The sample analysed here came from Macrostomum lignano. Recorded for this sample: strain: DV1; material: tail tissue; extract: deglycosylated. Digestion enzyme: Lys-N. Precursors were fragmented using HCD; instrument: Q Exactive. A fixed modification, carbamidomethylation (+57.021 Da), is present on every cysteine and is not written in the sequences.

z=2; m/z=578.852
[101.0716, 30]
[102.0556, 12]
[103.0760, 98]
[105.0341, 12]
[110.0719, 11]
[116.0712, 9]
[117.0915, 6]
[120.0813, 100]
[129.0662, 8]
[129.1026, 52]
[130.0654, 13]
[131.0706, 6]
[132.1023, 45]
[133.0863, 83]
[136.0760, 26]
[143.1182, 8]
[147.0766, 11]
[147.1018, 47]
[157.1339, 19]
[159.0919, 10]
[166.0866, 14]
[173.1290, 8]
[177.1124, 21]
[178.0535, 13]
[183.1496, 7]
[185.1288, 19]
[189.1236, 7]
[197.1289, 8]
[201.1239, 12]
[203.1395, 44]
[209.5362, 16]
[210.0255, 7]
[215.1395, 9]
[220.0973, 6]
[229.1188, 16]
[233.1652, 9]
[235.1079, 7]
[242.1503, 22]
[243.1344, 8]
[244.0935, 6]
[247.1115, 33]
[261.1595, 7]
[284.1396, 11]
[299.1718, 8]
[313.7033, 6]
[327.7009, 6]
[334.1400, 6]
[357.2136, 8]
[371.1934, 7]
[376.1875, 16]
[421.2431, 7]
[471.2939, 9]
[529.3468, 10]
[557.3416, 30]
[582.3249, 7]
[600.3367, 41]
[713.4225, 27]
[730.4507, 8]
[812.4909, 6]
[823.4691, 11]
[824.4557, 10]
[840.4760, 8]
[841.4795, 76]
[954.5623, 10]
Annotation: 132.1023 (y1) | 203.1395 (y2) | 471.2939 (b4) | 600.3367 (b5) | 713.4225 (b6) | 357.2136 (b6^2+) | 841.4795 (b7) | 421.2431 (b7^2+) | 954.5623 (b8) | 185.1288 (y2-18) | 582.3249 (b5-18) | 823.4691 (b7-18) | 824.4557 (b7-17) | 371.1934 (int ELQ) | 101.0716 (immonium Q) | 102.0556 (immonium E)
Sequences that fit:
* KQTIELQIAL, 0.99
Mods: none
Molecular formula: C52H93N13O16
Monoisotopic mass: 1155.6863 Da
Bonds covered: 6 of 9
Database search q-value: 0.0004